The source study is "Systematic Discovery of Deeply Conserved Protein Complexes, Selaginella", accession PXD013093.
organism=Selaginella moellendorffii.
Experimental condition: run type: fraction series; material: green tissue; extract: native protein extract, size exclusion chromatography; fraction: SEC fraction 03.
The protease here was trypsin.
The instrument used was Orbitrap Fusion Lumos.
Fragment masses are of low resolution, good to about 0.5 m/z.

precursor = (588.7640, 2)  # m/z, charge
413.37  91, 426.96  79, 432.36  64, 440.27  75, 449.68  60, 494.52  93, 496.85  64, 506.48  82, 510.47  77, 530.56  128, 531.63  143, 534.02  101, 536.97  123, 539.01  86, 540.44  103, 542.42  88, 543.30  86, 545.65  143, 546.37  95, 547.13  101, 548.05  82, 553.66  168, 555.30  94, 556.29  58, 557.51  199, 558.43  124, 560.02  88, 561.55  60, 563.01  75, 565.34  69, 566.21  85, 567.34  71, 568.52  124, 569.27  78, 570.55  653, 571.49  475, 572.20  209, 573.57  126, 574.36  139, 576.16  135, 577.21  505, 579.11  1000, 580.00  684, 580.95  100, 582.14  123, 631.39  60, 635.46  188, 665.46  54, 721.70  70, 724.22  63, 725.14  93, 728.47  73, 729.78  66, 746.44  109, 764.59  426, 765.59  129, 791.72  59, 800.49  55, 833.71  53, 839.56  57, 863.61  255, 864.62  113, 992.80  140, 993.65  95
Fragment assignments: 506.48 y4, 635.46 y5, 764.59 y6, 863.61 y7, 432.36 y7²⁺, 992.80 y8, 545.65 y9²⁺, 413.37 b4, 542.42 b5, 800.49 b7, 765.59 y6 M+1, 864.62 y7 M+1, 993.65 y8 M+1
Assignment: SPEVEEEMAR
Confidence in the match: 0.99
Formula: C47H77N13O20S
Calculated mass: 1175.5129 Da
Matched intensity: 20%
Bond coverage: 7 of 9
Stretches of unproven order: M8-R10